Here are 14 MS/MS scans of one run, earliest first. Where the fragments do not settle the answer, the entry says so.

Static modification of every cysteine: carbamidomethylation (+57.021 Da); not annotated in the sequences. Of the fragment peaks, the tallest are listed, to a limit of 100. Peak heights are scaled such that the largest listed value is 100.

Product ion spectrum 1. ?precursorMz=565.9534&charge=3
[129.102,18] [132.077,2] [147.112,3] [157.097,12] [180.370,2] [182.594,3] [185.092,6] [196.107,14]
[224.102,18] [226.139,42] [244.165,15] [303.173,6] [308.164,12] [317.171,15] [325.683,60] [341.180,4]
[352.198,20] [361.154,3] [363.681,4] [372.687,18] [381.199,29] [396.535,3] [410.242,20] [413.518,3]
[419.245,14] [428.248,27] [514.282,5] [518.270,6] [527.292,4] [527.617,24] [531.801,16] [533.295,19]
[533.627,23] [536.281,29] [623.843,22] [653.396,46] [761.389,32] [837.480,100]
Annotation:
mz,ion
147.112,y(1) +K
244.165,y(2) +P
428.248,y(4) +PS
653.396,y(6) +PK
837.480,y(8) +PS
419.245,y(8) 2+
531.801,y(10) 2+ +PQ
623.843,y(12) 2+ +PS
129.102,y(1)-H2O
157.097,y(3)-H2O 2+
410.242,y(4)-H2O
224.102,b(3)-H3PO4
352.198,b(4)-H3PO4
536.281,b(6)-H3PO4
317.171,b(7)-H3PO4 2+
761.389,b(8)-H3PO4
381.199,b(8)-H3PO4 2+
533.295,p-H3PO4 3+
185.092,internal-PS
533.627,p-H3PO4 3+ 13C
Proposed peptides:
1. GS(ph)PKPSPQPSPKPSPK [near certain, 98%]
Precursor error: -0.5 ppm
Backbone bonds with an ion: 7 of 15
Source protein: Leiomodin-1 (LMOD1, P29536)
Neutral mass: 1694.838 Da

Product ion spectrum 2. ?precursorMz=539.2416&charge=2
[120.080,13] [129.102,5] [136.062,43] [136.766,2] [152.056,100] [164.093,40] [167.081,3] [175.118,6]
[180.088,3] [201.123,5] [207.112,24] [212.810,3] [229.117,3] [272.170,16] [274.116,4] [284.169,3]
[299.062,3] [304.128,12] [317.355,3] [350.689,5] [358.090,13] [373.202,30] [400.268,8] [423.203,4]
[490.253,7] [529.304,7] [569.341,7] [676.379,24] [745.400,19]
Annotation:
mz,ion
175.118,y(1) +R
272.170,y(2) +P
400.268,y(3) +K
529.304,y(4) +E
676.379,y(5) +F
745.400,y(6)-H3PO4
373.202,y(6)-H3PO4 2+
304.128,b(3)-H3PO4
207.112,a(2)
490.253,p-H3PO4 2+
120.080,imm F
Proposed peptides:
1. SFS(ph)FEKPR [near certain, 98%]
Precursor error: -0.5 ppm
Backbone bonds with an ion: 5 of 7
Source protein: SH3 domain-binding protein 2 (SH3BP2, P78314)
Neutral mass: 1076.469 Da

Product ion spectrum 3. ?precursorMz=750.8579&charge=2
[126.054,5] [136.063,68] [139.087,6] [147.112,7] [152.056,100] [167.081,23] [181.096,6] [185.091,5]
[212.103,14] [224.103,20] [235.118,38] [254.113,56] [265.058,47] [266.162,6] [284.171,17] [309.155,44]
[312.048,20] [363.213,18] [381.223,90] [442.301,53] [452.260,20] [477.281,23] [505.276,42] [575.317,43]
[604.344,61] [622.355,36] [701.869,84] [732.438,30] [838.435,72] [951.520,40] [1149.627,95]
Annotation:
mz,ion
147.112,y(1) +K
284.171,y(2) +H
381.223,y(3) +P
452.260,y(4) +A
838.435,y(8)
951.520,y(9) +L
1149.627,y(11) +PT
575.317,y(11) 2+
265.058,b(2) +S(ph)P
266.162,y(2)-H2O
363.213,y(3)-H2O
167.081,b(2)-H3PO4
254.113,b(3)-H3PO4
701.869,p-H3PO4 2+
185.091,internal-PS
235.118,internal-PH
Proposed peptides:
1. S(ph)PSPTLGESLAPHK [likely, 80%]
2. SPS(ph)PTLGESLAPHK [long shot, 20%]
Source protein: Pleckstrin homology-like domain family B member 1 (PHLDB1, Q86UU1)
Neutral mass: 1499.701 Da

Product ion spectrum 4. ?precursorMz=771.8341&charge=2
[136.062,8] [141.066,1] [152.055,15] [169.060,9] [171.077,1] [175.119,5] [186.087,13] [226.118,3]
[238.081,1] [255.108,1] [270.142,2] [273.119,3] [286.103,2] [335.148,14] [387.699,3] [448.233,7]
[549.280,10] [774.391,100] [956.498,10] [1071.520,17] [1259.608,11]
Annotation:
mz,ion
175.119,y(1) +R
335.148,y(2) +C
448.233,y(3) +I
549.280,y(4) +T
774.391,y(6) +PQ
387.699,y(6) 2+
186.087,b(2) +GQ
273.119,b(3) +S
956.498,y(8)-H3PO4
1071.520,y(9)-H3PO4
1259.608,y(11)-H3PO4
169.060,b(2)-NH3
255.108,b(3)-H2O
226.118,internal-PQ
Proposed peptides:
1. GQSTDS(ph)LPQTICR [near certain, 99%]
Precursor error: -0.6 ppm
Backbone bonds with an ion: 7 of 12
Source protein: FERM domain-containing protein 6 (FRMD6, Q96NE9)
Neutral mass: 1541.654 Da

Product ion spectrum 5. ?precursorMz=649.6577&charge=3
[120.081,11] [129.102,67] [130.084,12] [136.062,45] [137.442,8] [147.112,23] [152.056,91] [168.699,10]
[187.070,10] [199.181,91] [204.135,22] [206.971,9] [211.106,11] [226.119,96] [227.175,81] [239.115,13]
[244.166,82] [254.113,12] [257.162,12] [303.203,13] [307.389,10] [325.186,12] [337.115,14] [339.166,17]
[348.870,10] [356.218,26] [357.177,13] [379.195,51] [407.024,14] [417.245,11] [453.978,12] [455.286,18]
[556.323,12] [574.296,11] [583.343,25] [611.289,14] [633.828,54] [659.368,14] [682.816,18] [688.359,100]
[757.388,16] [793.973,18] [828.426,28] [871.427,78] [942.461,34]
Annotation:
mz,ion
147.112,y(1) +K
417.245,y(4) +AAQ
688.359,y(7) +PSS
682.816,y(13) 2+
227.175,b(2) +LL
356.218,b(3) +E
455.286,b(4) +V
583.343,b(5) +Q
129.102,y(1)-H2O
257.162,y(2)-H2O
757.388,y(8)-H3PO4
379.195,y(8)-H3PO4 2+
871.427,y(9)-H3PO4
942.461,y(10)-H3PO4
633.828,y(13)-H3PO4 2+
199.181,a(2)
226.119,internal-QP
325.186,internal-VQP
339.166,internal-EVQ-H2O
357.177,internal-EVQ
Proposed peptides:
1. LLEVQPQVANS(ph)PSSAAQK [near certain, 99%]
Precursor error: +0.1 ppm
Backbone bonds with an ion: 7 of 17
Source protein: EH domain-binding protein 1 (EHBP1, Q8NDI1)
Neutral mass: 1945.951 Da

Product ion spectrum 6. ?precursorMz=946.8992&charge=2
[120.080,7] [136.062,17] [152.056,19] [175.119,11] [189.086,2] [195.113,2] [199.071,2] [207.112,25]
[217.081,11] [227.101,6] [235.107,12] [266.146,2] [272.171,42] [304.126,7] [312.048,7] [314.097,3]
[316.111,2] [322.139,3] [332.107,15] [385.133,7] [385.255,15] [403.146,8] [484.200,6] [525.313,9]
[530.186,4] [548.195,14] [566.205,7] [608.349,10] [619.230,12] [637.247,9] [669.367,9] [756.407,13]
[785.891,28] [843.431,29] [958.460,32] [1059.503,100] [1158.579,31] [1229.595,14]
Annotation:
mz,ion
175.119,y(1) +R
272.171,y(2) +P
385.255,y(3) +L
235.107,b(2) +SF
322.139,b(3) +S
566.205,b(5) +ED
637.247,b(6) +A
525.313,y(5)-H3PO4
669.367,y(7)-H3PO4
843.431,y(9)-H3PO4
958.460,y(10)-H3PO4
1059.503,y(11)-H3PO4
1158.579,y(12)-H3PO4
304.126,b(3)-H2O
548.195,b(5)-H2O
619.230,b(6)-H2O
207.112,a(2)
189.086,internal-SE-CO
199.071,internal-SE-H2O
217.081,internal-SE
314.097,internal-SED-H2O
316.111,internal-EDA
332.107,internal-SED
403.146,internal-SEDA
120.080,imm F
Proposed peptides:
1. SFSEDAVTDSSGSGT(ph)LPR [toss-up, 55%]
2. SFSEDAVTDSSGS(ph)GTLPR [long shot, 35%]
Source protein: Inverted formin-2 (INF2, Q27J81)
Neutral mass: 1891.784 Da

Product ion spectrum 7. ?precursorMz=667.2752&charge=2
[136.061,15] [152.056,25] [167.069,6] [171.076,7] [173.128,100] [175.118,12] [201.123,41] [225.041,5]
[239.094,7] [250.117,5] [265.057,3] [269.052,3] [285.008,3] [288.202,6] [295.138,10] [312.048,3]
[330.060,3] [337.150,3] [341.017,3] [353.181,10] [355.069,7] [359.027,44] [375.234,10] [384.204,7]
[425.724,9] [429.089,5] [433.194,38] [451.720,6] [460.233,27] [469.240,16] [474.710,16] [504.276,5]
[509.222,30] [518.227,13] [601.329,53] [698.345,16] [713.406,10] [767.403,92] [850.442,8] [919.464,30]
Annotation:
mz,ion
175.118,y(1) +R
288.202,y(2) +L
375.234,y(3) +S
504.276,y(4) +E
601.329,y(5) +P
433.194,y(7) 2+ +PS(ph)
201.123,b(2) +SI
767.403,y(7)-H3PO4
384.204,y(7)-H3PO4 2+
474.710,y(8)-H3PO4 2+
518.227,y(9)-H3PO4 2+
173.128,a(2)
265.057,internal-PS(ph)
269.052,internal-ST(ph)
Proposed peptides:
1. SIST(ph)PS(ph)PESLR [very likely, 95%]
Precursor error: -0.4 ppm
Backbone bonds with an ion: 7 of 10
Source protein: EZH inhibitory protein (EZHIP, Q86X51)
Neutral mass: 1332.536 Da

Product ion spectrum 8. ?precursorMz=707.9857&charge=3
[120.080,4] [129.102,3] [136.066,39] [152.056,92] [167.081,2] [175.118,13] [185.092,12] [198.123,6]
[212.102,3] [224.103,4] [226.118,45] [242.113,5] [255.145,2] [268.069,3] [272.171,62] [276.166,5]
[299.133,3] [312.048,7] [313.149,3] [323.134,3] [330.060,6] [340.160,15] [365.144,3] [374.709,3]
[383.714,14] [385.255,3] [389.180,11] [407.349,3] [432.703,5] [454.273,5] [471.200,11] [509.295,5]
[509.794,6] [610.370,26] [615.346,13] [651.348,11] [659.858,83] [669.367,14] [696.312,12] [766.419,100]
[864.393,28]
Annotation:
mz,ion
175.118,y(1) +R
272.171,y(2) +P
864.393,y(8)
432.703,y(8) 2+
212.102,b(2) +NP
340.160,b(3) +Q
471.200,b(4) +M
696.312,b(6) +PQ
255.145,y(2)-NH3
454.273,y(4)-H3PO4
669.367,y(7)-H3PO4
766.419,y(8)-H3PO4
383.714,y(8)-H3PO4 2+
323.134,b(3)-NH3
167.081,internal-SP-H2O
185.092,internal-SP
198.123,internal-PQ-CO
224.103,internal-PGS-H2O
226.118,internal-PQ
242.113,internal-PGS
313.149,internal-SPQ
389.180,internal-PQY
Proposed peptides:
1. NPQMPQYSSPQPGSALS(ph)PR [near certain, 98%]
Precursor error: +0.1 ppm
Backbone bonds with an ion: 7 of 18
Source protein: AT-rich interactive domain-containing protein 1A (ARID1A, O14497)
Neutral mass: 2120.935 Da

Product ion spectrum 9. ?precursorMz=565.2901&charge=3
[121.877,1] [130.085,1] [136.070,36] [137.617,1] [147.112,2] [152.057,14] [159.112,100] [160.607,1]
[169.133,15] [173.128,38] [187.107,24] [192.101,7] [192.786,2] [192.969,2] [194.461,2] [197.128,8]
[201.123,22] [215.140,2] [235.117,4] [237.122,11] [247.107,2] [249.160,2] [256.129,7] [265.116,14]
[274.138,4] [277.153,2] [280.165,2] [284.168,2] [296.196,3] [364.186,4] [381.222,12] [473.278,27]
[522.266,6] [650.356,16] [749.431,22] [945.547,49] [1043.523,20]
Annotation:
mz,ion
147.112,y(1) +K
284.168,y(2) +H
381.222,y(3) +P
1043.523,y(9)
522.266,y(9) 2+
187.107,b(2) +SV
274.138,b(3) +S
130.085,y(1)-NH3
650.356,y(6)-H3PO4
749.431,y(7)-H3PO4
945.547,y(9)-H3PO4
473.278,y(9)-H3PO4 2+
256.129,b(3)-H2O
159.112,a(2)
169.133,internal-PV-CO
173.128,internal-SI-CO
197.128,internal-PV
201.123,internal-SI
235.117,internal-PH
237.122,internal-YT-CO
247.107,internal-YT-H2O
249.160,internal-IY-CO
265.116,internal-YT
277.153,internal-IY
296.196,internal-PVV
364.186,internal-SIY
Proposed peptides:
1. SVSIYTPVVSLS(ph)PHK [likely, 80%]
2. SVSIYTPVVS(ph)LSPHK [long shot, 15%]
Source protein: Protein Spindly (SPDL1, Q96EA4)
Neutral mass: 1692.848 Da

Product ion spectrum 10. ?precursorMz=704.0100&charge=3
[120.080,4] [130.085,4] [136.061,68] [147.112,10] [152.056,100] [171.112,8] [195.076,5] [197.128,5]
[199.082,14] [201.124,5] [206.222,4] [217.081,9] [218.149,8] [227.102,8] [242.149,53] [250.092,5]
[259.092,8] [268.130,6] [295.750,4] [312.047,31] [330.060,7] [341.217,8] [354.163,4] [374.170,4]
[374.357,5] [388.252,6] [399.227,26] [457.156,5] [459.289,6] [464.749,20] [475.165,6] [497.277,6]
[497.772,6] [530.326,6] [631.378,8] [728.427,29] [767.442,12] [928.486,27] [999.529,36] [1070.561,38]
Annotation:
mz,ion
147.112,y(1) +K
218.149,y(2) +A
388.252,y(4) +AV
459.289,y(5) +A
530.326,y(6) +A
631.378,y(7) +T
728.427,y(8) +P
242.149,b(3) +GAI
130.085,y(1)-NH3
201.124,y(2)-NH3
399.227,y(9)-H3PO4 2+
928.486,y(10)-H3PO4
464.749,y(10)-H3PO4 2+
999.529,y(11)-H3PO4
1070.561,y(12)-H3PO4
171.112,internal-AV
217.081,internal-SE
259.092,internal-EE
475.165,internal-SEEE
Proposed peptides:
1. GAILSEEELAAMS(ph)PTAAAVAK [near certain, 99%]
Precursor error: +0.8 ppm
Backbone bonds with an ion: 8 of 20
Source protein: Nucleoprotein TPR (TPR, P12270)
Neutral mass: 2109.008 Da

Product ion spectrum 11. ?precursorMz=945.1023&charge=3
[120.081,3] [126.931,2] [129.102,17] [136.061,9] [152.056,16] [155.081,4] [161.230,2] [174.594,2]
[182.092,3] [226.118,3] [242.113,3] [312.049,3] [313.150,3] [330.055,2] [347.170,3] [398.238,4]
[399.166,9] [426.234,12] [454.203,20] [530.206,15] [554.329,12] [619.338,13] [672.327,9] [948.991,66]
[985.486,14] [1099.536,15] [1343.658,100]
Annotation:
mz,ion
619.338,y(5)
985.486,y(9)
1099.536,y(11) +GG
1343.658,y(13) +PF
672.327,y(13) 2+
948.991,y(19) 2+
347.170,b(3) +QAF
182.092,b(2)-H2O
155.081,internal-PG
242.113,internal-PGS
313.150,internal-PGSA
426.234,internal-PGSAL
554.329,internal-PGSALK
120.081,imm F
Proposed peptides:
1. QAFS(ph)MYEPGSALKPFGGPPGDELTTR [toss-up, 40%]
2. QAFSMY(ph)EPGSALKPFGGPPGDELTTR [long shot, 20%]
Neutral mass: 2832.285 Da

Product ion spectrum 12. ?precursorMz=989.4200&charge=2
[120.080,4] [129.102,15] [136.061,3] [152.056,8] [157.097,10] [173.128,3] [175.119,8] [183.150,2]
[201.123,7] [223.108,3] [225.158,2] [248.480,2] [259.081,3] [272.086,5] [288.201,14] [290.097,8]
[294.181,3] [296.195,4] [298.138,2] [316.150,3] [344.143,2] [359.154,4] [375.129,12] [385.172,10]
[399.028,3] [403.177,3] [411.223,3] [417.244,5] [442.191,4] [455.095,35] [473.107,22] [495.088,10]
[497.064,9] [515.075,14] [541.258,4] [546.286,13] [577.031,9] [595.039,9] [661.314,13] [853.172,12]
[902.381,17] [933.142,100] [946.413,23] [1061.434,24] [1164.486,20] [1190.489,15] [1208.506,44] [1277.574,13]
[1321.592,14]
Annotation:
mz,ion
175.119,y(1) +R
288.201,y(2) +L
417.244,y(3) +E
546.286,y(4) +E
661.314,y(5) +D
157.097,b(2) +GV
359.154,b(4) +SD
946.413,y(8)-H3PO4
1061.434,y(9)-H3PO4
1208.506,y(10)-H3PO4
1321.592,y(11)-H3PO4
541.258,b(6)-H2O
129.102,a(2)
272.086,internal-SDS-H2O
290.097,internal-SDS
298.138,internal-DSL-H2O
316.150,internal-DSL
120.080,imm F
Proposed peptides:
1. GVSDSLLFDTS(ph)DDEELR [toss-up, 55%]
2. GVSDSLLFDT(ph)SDDEELR [toss-up, 45%]
Source protein: Fasciculation and elongation protein zeta-2 (FEZ2, Q9UHY8)
Neutral mass: 1976.825 Da

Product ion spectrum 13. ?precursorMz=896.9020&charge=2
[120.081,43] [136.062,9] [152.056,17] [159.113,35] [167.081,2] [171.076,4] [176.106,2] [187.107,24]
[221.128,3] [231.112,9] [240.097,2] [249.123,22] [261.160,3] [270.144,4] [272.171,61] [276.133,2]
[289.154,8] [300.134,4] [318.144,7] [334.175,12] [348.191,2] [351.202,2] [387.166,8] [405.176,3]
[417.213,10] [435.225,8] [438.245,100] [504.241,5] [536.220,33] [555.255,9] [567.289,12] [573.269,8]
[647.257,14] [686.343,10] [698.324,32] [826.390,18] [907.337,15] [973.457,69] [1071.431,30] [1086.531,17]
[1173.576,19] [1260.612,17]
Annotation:
mz,ion
272.171,y(2) +PR
536.220,y(4) +PS(ph)
1071.431,y(8)
187.107,b(2) +SV
334.175,b(3) +F
435.225,b(4) +T
438.245,y(4)-H3PO4
567.289,y(5)-H3PO4
647.257,y(5)-H2O
698.324,y(6)-H3PO4
826.390,y(7)-H3PO4
907.337,y(7)-NH3
973.457,y(8)-H3PO4
1086.531,y(9)-H3PO4
1173.576,y(10)-H3PO4
1260.612,y(11)-H3PO4
417.213,b(4)-H2O
504.241,b(5)-H2O
159.113,a(2)
221.128,internal-FT-CO
231.112,internal-FT-H2O
249.123,internal-FT
261.160,internal-LF
276.133,internal-FQ
348.191,internal-VFT
120.081,imm F
Proposed peptides:
1. SVFTSSLFQMEPS(ph)PR [near certain, 99%]
Precursor error: -0.5 ppm
Backbone bonds with an ion: 6 of 14
Source protein: Rho GTPase-activating protein 31 (ARHGAP31, Q2M1Z3)
Neutral mass: 1791.789 Da

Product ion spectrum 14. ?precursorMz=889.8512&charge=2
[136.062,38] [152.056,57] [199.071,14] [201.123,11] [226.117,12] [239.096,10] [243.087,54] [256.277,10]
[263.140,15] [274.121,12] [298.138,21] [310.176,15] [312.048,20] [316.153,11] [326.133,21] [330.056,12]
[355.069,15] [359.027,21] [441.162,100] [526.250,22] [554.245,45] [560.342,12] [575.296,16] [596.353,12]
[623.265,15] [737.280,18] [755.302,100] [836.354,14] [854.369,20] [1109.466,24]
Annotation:
mz,ion
310.176,y(2) +YK
326.133,b(3) +(pyro)-QDV
441.162,b(4) +D
554.245,b(5) +L
755.302,y(6)-H3PO4
854.369,y(7)-H3PO4
199.071,a(2)
298.138,a(3)
526.250,a(5)
274.121,internal-LC
Proposed peptides:
1. (pyro)-QDVDLCLVSS(ph)CEYK [toss-up, 55%]
2. (pyro)-QDVDLCLVS(ph)SCEYK [long shot, 35%]
Source protein: Microtubule-associated protein 1B (MAP1B, P46821)
Neutral mass: 1777.688 Da

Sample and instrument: Sample from Homo sapiens. The sample: material: cancer cell line. Protease for the digest: trypsin. MS/MS acquired on Q Exactive Plus.